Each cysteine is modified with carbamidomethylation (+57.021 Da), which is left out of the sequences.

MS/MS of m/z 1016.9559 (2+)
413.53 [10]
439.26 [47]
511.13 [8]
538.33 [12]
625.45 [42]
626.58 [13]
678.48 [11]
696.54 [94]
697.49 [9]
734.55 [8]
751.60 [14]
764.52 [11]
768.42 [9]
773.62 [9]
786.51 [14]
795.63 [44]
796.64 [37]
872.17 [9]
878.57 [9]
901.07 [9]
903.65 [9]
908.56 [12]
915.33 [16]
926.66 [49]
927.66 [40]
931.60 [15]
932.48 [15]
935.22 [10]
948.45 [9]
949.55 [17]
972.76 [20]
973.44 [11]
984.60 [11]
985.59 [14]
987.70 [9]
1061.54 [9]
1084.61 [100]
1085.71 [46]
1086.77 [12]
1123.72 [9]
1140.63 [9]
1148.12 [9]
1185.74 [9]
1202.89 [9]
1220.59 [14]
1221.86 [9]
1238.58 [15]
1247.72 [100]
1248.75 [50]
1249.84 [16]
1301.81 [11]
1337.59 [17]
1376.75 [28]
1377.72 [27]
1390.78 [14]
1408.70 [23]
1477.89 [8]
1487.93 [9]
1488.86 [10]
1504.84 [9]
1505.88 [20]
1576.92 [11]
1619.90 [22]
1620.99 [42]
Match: ANNLDQ(deam)EYSAMVASVYEK
Assignment confidence: speculative, 35%
Other contenders: AN(deam)NLDQEYSAMVASVYEK (speculative, 35%); ANN(deam)LDQEYSAMVASVYEK (speculative, 25%)
Too few site-determining ions to place the modification firmly.
Source protein: Protein timeless (tim, P49021)
Species: Drosophila melanogaster
Peak assignments for the leading candidate:
1084.61: y10
1247.72: y11
696.54: y6
1248.75: y11 iso1
926.66: y8
439.26: y3
1085.71: y10 iso1
795.63: y7
625.45: y5
1620.99: y14
1376.75: y12
1377.72: y12 iso1
1408.70: b13
1505.88: y13
949.55: b8
1337.59: b12
931.60: b8-H2O
1238.58: b11
1220.59: b11-H2O
786.51: b7
1390.78: b13-H2O
626.58: y5 iso1
538.33: y4
908.56: y8-H2O
1576.92: b15-H2O
678.48: y6-H2O
413.53: b4
1488.86: y13-NH3
697.49: y6 iso1
768.42: b7-H2O
1477.89: b14-H2O

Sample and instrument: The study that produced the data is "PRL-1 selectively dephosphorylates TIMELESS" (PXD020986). Taxonomy: Drosophila melanogaster. The sample: strain: S2; material: cells, immunoprecipitated gel band. The digest was prepared with trypsin. The instrument was LTQ Orbitrap Elite, and the fragmentation method was CID. Low-resolution MS/MS; allow 0.5 m/z on fragment masses.